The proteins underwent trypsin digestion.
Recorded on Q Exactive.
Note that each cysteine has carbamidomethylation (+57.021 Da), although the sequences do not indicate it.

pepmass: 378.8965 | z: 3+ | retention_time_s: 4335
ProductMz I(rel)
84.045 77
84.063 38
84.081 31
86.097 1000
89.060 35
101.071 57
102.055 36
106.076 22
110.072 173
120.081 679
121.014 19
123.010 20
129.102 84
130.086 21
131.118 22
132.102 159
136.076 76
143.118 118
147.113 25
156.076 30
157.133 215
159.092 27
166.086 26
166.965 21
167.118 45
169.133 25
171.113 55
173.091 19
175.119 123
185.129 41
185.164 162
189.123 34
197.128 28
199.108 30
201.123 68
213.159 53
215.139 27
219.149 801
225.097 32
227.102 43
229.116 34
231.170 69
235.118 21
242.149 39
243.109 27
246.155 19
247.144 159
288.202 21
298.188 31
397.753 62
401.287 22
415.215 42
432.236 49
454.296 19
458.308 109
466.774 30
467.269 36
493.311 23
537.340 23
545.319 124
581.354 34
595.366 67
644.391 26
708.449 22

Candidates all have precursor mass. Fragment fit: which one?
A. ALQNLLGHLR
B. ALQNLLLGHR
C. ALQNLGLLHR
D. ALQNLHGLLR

Option D.

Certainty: secure
Labelled peaks:
- L/I immonium, 86.10
- a2, 157.13
- H immonium, 110.07
- y1, 175.12
- y4, 458.31
- Q-NH3 immonium, 84.05
- y5, 595.37
- Q immonium, 101.07
- b2-H2O, 167.12
- b2, 185.13
- y8-NH3++, 467.27
- y5++, 298.19
- y3, 401.29
- y6, 708.45
- y2, 288.20